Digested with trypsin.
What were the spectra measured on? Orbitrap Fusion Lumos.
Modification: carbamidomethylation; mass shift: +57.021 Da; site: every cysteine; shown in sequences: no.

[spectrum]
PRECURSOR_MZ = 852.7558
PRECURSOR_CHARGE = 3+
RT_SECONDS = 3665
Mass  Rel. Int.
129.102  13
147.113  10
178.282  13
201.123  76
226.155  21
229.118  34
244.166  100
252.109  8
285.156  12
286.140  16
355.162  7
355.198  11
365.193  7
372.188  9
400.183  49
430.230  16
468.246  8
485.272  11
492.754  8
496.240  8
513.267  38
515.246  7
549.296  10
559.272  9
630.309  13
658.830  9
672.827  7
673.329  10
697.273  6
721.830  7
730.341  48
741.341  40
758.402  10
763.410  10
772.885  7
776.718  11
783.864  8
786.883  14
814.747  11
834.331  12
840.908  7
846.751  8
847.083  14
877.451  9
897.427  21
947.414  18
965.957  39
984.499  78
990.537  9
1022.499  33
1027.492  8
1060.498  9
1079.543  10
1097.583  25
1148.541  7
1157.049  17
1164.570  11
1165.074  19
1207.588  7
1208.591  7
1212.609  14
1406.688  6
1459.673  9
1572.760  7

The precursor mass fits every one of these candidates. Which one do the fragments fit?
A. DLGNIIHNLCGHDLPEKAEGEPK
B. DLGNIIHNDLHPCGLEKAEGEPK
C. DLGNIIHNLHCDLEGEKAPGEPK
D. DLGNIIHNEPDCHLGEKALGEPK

The answer is A. Count of matched b and y ions: 31 for A, 17 for B, 16 for C and 14 for D.

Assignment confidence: 99%
Ion assignments: 129.102 is y1-H2O, 147.113 is y1, 201.123 is a2, 226.155 is y2-H2O, 229.118 is b2, 244.166 is y2, 252.109 is int HN, 285.156 is int LGN, 286.140 is b3, 355.198 is y3-H2O, 365.193 is int IHN, 372.188 is a4, 400.183 is b4, 430.230 is y4, 485.272 is a5, 492.754 is y9 2+, 496.240 is b5-NH3, 513.267 is b5, 549.296 is y10 2+, 559.272 is y5, 630.309 is y6, 672.827 is b12 2+, 673.329 is b12 2+ M+1, 721.830 is b13-NH3 2+, 730.341 is b13 2+, 758.402 is y7, 763.410 is b7, 776.718 is y21 3+, 783.864 is y14 2+, 786.883 is b14 2+, 846.751 is precursor-H2O 3+, 847.083 is precursor-NH3 3+, 877.451 is b8, 897.427 is y16 2+, 965.957 is y17 2+, 984.499 is y9, 990.537 is b9, 1022.499 is y18 2+, 1097.583 is y10, 1148.541 is b21-NH3 2+, 1157.049 is b21 2+, 1164.570 is y21 2+, 1165.074 is y21 2+ M+1, 1207.588 is b11, 1208.591 is b11 M+1, 1212.609 is y11, 1406.688 is y13, 1459.673 is b13, 1572.760 is b14